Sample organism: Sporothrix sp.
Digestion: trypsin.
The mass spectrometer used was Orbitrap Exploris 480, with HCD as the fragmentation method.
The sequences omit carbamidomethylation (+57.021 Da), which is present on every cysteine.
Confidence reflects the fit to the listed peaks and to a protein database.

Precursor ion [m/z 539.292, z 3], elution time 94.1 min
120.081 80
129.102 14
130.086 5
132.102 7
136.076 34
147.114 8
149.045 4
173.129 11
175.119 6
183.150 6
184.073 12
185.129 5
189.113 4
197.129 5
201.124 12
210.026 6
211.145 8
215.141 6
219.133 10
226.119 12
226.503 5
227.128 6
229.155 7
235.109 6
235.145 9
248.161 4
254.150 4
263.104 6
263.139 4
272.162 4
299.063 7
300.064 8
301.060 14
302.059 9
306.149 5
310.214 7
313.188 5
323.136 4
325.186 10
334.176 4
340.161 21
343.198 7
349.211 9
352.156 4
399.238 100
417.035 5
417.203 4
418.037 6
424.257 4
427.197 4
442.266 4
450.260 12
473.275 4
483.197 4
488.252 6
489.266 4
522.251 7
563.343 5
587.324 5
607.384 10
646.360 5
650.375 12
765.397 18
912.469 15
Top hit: VSLAAYVFDSLTTTK
P(correct): 99%
Modifications: none
Chemical formula: C74H118N16O24
Share of listed intensity explained: 39%
Bonds covered: 9 of 14
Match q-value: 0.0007
Annotation: 120.081 immonium F, 129.102 y1-H2O, 130.086 y1-NH3, 136.076 immonium Y, 147.114 y1, 248.161 y2, 254.150 int. SLA-H2O, 272.162 int. SLA, 306.149 int. AAY, 334.176 int. AYV, 343.198 int. SLAA, 349.211 y3, 417.203 int. DSLT, 424.257 b5-H2O, 442.266 b5, 450.260 y4, 563.343 y5, 587.324 b6-H2O, 650.375 y6, 765.397 y7, 912.469 y8